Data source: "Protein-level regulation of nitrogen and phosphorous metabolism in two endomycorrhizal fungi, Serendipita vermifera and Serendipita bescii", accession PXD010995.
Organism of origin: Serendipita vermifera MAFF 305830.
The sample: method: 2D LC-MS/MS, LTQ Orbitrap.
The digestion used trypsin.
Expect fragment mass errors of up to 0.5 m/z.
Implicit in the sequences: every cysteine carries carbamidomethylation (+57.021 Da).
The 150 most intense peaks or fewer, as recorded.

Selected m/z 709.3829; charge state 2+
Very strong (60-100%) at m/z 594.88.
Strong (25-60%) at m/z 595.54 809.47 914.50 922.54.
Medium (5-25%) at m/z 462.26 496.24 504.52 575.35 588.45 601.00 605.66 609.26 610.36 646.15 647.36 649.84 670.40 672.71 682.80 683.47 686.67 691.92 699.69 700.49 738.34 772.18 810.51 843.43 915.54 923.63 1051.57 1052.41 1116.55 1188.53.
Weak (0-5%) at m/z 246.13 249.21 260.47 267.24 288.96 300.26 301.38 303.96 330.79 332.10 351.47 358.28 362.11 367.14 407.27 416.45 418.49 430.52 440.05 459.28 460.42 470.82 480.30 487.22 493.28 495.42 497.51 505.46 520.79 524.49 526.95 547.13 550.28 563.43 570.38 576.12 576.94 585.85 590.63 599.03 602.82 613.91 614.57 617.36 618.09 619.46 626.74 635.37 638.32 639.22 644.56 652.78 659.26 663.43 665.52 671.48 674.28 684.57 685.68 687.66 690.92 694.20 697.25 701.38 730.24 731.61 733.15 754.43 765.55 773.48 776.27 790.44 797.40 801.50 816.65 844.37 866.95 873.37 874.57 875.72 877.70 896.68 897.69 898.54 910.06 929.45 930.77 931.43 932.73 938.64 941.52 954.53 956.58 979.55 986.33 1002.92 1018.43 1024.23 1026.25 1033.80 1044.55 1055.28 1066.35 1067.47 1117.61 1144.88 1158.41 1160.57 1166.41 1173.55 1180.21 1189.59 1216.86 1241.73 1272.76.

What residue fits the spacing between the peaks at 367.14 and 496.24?
The gap equals 129.10 and corresponds to glutamate (E), which has a residue mass of 129.04.

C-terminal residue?
Lysine [K].

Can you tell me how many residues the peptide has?
12 residues.

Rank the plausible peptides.
TQHEIYAAPFLK, confident

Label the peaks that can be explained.
- 367.14: b3
- 407.27: y3
- 496.24: b4
- 504.52: y4
- 505.46: y4 isotope
- 575.35: y5
- 594.88: y10++
- 609.26: b5
- 649.84: y11-H2O++
- 754.43: b6-H2O
- 809.47: y7
- 810.51: y7 isotope
- 843.43: b7
- 844.37: b7 isotope
- 914.50: b8
- 915.54: b8 isotope
- 922.54: y8
- 923.63: y8 isotope
- 1051.57: y9
- 1052.41: y9 isotope
- 1188.53: y10
- 1189.59: y10 isotope

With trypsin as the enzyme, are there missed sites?
The peptide contains none.